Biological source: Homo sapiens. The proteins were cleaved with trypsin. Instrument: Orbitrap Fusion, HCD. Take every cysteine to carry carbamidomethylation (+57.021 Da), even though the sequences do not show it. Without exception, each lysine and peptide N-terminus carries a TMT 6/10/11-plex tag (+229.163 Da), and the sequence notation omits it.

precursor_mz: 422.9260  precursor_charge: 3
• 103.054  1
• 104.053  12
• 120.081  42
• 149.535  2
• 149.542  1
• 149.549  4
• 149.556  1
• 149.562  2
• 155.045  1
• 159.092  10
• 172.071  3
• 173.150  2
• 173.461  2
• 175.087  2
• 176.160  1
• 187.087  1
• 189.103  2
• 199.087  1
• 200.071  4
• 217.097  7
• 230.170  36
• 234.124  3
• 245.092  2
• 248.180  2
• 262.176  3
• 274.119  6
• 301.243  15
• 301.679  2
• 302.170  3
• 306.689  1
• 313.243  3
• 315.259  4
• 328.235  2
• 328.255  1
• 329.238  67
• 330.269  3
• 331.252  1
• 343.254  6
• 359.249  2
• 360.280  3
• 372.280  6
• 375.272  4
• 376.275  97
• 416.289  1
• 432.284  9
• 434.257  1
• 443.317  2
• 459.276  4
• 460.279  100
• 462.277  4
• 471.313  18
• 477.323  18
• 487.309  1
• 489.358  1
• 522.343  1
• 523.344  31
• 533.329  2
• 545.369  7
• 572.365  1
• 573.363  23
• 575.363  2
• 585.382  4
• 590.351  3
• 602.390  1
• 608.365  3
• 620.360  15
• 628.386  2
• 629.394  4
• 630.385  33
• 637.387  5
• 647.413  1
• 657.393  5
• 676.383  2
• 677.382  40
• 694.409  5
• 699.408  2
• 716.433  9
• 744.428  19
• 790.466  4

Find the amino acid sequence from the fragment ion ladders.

The neutral mass calculated from the precursor m/z 422.9260 and charge 3+ is 1265.756 Da.

y-ion series, C-terminus onward, starting at 19.018 (water plus a proton):
y1 376.275: +357.257 = K(+229.16)
y2 523.344: +147.069 = F
y3 637.387: +114.043 = N
y4 694.409: +57.022 = G
End of the y ladder to MH+: 572.35 = a gap of unknown composition

Reading the b ions from the N-terminus, with a proton (1.007) as the start:
b1 329.238: +328.231 = V with the terminal +229.16
b2 460.279: +131.041 = M
b3 573.363: +113.084 = L/I
b4 630.385: +57.022 = G
b5 744.428: +114.043 = N
From the last b ion to the whole peptide (MH+ - H2O): 504.32 = a gap consistent with F + K(+229.16)

Answer: the peptide is VMLGNFK, with calculated mass 1265.757 Da. The masses do not tell L from I, so that choice is not read from the ladders.

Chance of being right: 99%
Fragment assignments: 104.053 [Imm-M], 120.081 [Imm-F], 172.071 [internal GN], 230.170 [intact tag], 262.176 [y2++], 301.243 [a1], 329.238 [b1], 359.249 [y1-NH3], 376.275 [y1], 432.284 [a2], 460.279 [b2], 523.344 [y2], 545.369 [a3], 573.363 [b3], 602.390 [a4], 620.360 [y3-NH3], 630.385 [b4], 637.387 [y3], 677.382 [y4-NH3], 694.409 [y4], 716.433 [a5], 744.428 [b5], 790.466 [y5-NH3]